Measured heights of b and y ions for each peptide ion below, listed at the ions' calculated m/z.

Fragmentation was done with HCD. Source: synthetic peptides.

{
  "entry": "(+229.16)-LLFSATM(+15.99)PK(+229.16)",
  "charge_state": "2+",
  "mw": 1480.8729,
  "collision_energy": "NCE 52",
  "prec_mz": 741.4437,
  "MZ": [343.254, 376.276, 456.338, 473.328, 603.407, 690.439, 761.476],
  "I": [100, 25, 46, 34, 16, 13, 5],
  "assignment": ["b1", "y1", "b2", "y2", "b3", "b4", "b5"]
}

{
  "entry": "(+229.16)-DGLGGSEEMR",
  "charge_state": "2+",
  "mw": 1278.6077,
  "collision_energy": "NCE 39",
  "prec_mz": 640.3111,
  "MZ": [175.119, 306.159, 345.197, 402.219, 435.202, 515.303, 564.245, 572.324, 629.346, 651.277, 708.298, 716.378, 765.320, 845.420, 878.404, 935.425, 974.463, 1105.503],
  "I": [62, 100, 42, 19, 22, 23, 3, 13, 21, 3, 6, 23, 19, 42, 5, 58, 48, 9],
  "assignment": ["y1", "y2", "b1", "b2", "y3", "b3", "y4", "b4", "b5", "y5", "y6", "b6", "y7", "b7", "y8", "y9", "b8", "b9"]
}

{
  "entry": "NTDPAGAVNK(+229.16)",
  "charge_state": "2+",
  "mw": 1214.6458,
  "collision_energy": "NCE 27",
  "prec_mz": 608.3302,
  "MZ": [216.098, 331.125, 376.276, 428.178, 443.271, 490.319, 499.215, 500.785, 556.236, 589.387, 627.273, 660.424, 717.446, 726.342, 788.483, 885.536, 1000.562],
  "I": [29, 8, 6, 3, 100, 33, 5, 20, 4, 29, 11, 12, 30, 8, 10, 42, 7],
  "assignment": ["b2", "b3", "y1", "b4", "y7^2+", "y2", "b5", "y8^2+", "b6", "y3", "b7", "y4", "y5", "b8", "y6", "y7", "y8"]
}

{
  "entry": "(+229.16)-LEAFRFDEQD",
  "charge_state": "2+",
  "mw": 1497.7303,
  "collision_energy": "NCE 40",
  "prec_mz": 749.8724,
  "MZ": [134.045, 262.103, 343.254, 423.755, 472.297, 497.290, 543.334, 554.803, 619.324, 653.241, 683.354, 690.402, 809.342, 956.411, 1027.448, 1108.599, 1156.491],
  "I": [7, 11, 40, 28, 61, 3, 71, 100, 16, 2, 9, 33, 3, 3, 18, 3, 14],
  "assignment": ["y1", "y2", "b1", "b5^2+", "b2", "b6^2+", "b3", "b7^2+", "b8^2+", "y5", "b9^2+", "b4", "y6", "y7", "y8", "b7", "y9"]
}

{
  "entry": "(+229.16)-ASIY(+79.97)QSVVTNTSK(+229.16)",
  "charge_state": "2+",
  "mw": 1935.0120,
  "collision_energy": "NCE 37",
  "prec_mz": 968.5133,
  "MZ": [301.207, 376.276, 388.239, 463.308, 501.323, 564.355, 678.398, 744.353, 779.446, 872.412, 878.514, 977.583, 1058.512, 1064.615, 1157.581, 1192.673, 1372.671, 1435.703, 1635.819],
  "I": [87, 69, 100, 61, 64, 42, 40, 26, 85, 27, 51, 19, 16, 24, 22, 12, 5, 5, 5],
  "assignment": ["b1", "y1", "b2", "y2", "b3", "y3", "y4", "b4", "y5", "b5", "y6", "y7", "b7", "y8", "b8", "y9", "b10", "y10", "y12"]
}

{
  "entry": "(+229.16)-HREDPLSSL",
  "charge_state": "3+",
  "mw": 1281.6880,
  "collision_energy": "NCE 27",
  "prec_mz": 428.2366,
  "MZ": [110.071, 132.102, 219.134, 306.166, 326.690, 384.204, 432.730, 489.272, 532.788, 576.304, 767.400],
  "I": [3, 33, 24, 2, 1, 100, 25, 53, 62, 74, 4],
  "assignment": ["imm H", "y1", "y2", "y3", "b3^2+", "b4^2+", "b5^2+", "b6^2+", "b7^2+", "b8^2+", "b4"]
}

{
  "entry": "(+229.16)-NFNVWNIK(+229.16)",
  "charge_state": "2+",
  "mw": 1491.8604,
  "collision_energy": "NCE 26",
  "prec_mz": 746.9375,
  "MZ": [344.213, 376.276, 489.360, 491.282, 603.403, 605.324, 704.393, 789.482, 888.550, 890.472, 1002.593, 1004.515, 1117.599, 1149.662],
  "I": [49, 89, 31, 44, 55, 45, 90, 100, 28, 40, 40, 48, 53, 42],
  "assignment": ["b1", "y1", "y2", "b2", "y3", "b3", "b4", "y4", "y5", "b5", "y6", "b6", "b7", "y7"]
}

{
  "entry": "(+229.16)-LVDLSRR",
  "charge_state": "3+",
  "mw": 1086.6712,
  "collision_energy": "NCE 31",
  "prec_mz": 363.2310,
  "MZ": [166.114, 175.119, 209.630, 266.172, 323.685, 343.254, 373.219, 418.252, 442.323, 457.287, 557.350, 670.434, 745.432, 757.466],
  "I": [2, 21, 3, 100, 2, 24, 6, 4, 15, 4, 62, 2, 2, 2],
  "assignment": ["y2^2+", "y1", "y3^2+", "y4^2+", "y5^2+", "b1", "y6^2+", "y3", "b2", "b6^2+", "b3", "b4", "y6", "b5"]
}

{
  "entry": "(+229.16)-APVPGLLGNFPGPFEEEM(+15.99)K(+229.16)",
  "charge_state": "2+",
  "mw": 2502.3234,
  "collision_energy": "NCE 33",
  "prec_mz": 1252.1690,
  "MZ": [301.207, 376.276, 398.260, 497.328, 523.311, 594.381, 651.403, 652.354, 654.821, 728.355, 764.487, 781.396, 870.429, 877.571, 910.439, 934.592, 1004.008, 1048.635, 1102.069, 1154.560, 1195.704, 1308.634, 1349.778, 1455.703, 1626.767, 1739.851],
  "I": [53, 14, 14, 100, 8, 1, 10, 6, 5, 2, 22, 6, 1, 22, 3, 6, 25, 15, 8, 4, 24, 31, 2, 4, 3, 1],
  "assignment": ["b1", "y1", "b2", "b3", "y2", "b4", "b5", "y3", "y9^2+", "y10^2+", "b6", "y4", "y13^2+", "b7", "y5", "b8", "y16^2+", "b9", "y18^2+", "y7", "b10", "y9", "b12", "y10", "y12", "y13"]
}

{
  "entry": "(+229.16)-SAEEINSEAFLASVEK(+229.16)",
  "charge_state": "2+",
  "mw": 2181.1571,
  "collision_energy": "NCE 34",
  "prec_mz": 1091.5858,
  "MZ": [317.202, 376.276, 388.239, 505.318, 517.282, 604.387, 646.325, 691.419, 759.409, 762.456, 873.452, 875.540, 960.484, 1022.608, 1089.526, 1093.646, 1160.563, 1222.688, 1307.632, 1309.720, 1420.716, 1423.763, 1491.753, 1536.847, 1578.785, 1665.890],
  "I": [32, 87, 23, 60, 54, 30, 100, 72, 65, 66, 43, 44, 21, 33, 52, 38, 46, 13, 40, 22, 25, 32, 17, 11, 4, 7],
  "assignment": ["b1", "y1", "b2", "y2", "b3", "y3", "b4", "y4", "b5", "y5", "b6", "y6", "b7", "y7", "b8", "y8", "b9", "y9", "b10", "y10", "b11", "y11", "b12", "y12", "b13", "y13"]
}